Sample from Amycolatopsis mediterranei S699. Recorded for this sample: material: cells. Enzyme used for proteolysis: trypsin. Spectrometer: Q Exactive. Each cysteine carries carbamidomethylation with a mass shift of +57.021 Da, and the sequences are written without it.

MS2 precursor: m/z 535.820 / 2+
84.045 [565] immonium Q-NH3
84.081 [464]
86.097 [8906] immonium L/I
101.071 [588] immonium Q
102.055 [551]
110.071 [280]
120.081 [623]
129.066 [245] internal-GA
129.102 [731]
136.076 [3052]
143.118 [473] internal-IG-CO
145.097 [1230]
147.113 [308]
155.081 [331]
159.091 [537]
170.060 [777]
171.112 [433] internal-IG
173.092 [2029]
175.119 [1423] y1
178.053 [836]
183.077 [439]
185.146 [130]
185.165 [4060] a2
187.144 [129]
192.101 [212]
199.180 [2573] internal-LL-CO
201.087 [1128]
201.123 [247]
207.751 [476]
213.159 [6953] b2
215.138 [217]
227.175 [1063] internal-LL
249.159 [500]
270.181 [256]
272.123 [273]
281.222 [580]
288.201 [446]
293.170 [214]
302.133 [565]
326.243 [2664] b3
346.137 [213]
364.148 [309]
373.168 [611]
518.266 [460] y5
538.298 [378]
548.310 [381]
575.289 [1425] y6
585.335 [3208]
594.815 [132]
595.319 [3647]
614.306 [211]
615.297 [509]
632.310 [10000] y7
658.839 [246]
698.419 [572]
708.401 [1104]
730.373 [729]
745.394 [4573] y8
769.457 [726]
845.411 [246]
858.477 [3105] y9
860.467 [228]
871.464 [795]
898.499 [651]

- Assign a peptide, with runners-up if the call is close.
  {"VLLIGGGAQSR": 0.99}
Probably mixed in: EAYIGYTVR, 2+, precursor 536.27. Ions: b2 201.087, b3 364.148, y4 538.298, y5 595.319, y6 708.401, y7 871.464